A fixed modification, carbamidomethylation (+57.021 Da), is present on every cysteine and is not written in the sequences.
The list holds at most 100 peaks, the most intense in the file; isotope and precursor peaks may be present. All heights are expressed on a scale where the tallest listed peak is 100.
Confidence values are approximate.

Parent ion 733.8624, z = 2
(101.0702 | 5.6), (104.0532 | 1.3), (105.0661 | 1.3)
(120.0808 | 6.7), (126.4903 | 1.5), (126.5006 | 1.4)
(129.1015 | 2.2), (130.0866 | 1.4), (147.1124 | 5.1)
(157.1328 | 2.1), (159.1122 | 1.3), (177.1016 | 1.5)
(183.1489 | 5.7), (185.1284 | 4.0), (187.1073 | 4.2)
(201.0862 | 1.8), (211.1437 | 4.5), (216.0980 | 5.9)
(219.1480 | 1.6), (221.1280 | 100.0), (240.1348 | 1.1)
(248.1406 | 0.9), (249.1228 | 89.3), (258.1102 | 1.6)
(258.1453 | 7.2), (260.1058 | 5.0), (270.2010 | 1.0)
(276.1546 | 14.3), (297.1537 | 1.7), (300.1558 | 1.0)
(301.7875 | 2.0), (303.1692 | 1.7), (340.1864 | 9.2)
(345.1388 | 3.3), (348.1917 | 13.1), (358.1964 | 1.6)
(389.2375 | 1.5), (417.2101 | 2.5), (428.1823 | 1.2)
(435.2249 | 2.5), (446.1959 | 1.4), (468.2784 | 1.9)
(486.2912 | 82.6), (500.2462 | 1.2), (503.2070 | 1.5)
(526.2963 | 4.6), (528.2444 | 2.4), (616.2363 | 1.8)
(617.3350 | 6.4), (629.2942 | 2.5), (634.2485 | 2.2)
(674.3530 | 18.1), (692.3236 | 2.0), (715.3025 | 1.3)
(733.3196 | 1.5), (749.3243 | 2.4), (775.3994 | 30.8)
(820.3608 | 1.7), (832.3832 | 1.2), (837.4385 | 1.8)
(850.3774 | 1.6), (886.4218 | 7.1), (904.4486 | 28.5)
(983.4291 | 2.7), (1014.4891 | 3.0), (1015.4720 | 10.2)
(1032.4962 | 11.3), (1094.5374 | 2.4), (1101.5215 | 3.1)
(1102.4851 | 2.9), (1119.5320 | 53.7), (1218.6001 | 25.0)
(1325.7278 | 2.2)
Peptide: TFVSQETGMPIEK (confidence 0.99)
Error: -1.4 ppm; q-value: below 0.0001; Taxon: Sordaria macrospora; Order not shown by the fragments: T1-F2
Peak identities:
Imm-Q 101.0702
Imm-M 104.0532
Imm-F 120.0808
y1-H2O 129.1015
y1-NH3 130.0866
y1 147.1124
internal VS-CO 159.1122
internal PI-CO 183.1489
internal VS 187.1073
internal PI 211.1437
internal SQ 216.0980
a2 221.1280
b2 249.1228
internal QE 258.1102
y2-H2O 258.1453
y2 276.1546
internal PIE 340.1864
internal SQE 345.1388
b3 348.1917
y3 389.2375
b4-H2O 417.2101
b4 435.2249
y4-H2O 468.2784
y4 486.2912
y5 617.3350
y6 674.3530
b6 692.3236
y7 775.3994
b8-H2O 832.3832
y8 904.4486
y9-H2O 1014.4891
y9-NH3 1015.4720
y9 1032.4962
y10-H2O 1101.5215
y10 1119.5320
y11 1218.6001

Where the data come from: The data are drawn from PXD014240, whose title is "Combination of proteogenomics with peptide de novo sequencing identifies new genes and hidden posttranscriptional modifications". The material is from Sordaria macrospora. Sample conditions: strain: R19027 (wild type); genotype: wild type; genome: PRJNA391581; material: mycelium; time: 7 days; medium: BMM liquid medium; method: trypsin digestion, pH 8. Digestion: trypsin.